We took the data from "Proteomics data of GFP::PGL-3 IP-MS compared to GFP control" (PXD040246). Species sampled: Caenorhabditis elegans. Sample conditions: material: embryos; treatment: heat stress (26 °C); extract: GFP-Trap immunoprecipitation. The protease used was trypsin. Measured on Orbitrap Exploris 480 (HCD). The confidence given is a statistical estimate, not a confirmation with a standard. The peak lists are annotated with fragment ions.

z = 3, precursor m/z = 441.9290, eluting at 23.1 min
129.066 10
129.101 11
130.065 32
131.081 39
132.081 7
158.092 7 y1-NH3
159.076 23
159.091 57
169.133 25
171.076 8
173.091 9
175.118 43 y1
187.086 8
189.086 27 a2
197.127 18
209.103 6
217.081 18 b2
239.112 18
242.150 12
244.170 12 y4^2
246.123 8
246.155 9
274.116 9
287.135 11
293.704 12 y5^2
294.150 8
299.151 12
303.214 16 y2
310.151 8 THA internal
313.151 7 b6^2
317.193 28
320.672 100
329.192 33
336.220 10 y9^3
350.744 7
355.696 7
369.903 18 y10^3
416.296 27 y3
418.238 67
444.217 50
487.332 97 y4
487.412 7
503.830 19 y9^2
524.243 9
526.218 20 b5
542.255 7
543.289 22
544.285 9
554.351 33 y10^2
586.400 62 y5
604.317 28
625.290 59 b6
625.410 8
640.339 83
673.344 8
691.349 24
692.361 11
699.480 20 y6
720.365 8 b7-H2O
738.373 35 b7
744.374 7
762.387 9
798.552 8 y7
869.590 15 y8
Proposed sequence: SETHAVIVALKR
Estimated confidence: 99%
Other candidates: none
Mods: none
Monoisotopic mass: 1322.7670 Da
Mass error: -1.4 ppm
Explained intensity: 40%
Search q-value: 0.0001
Neutral mass: 1322.765 Da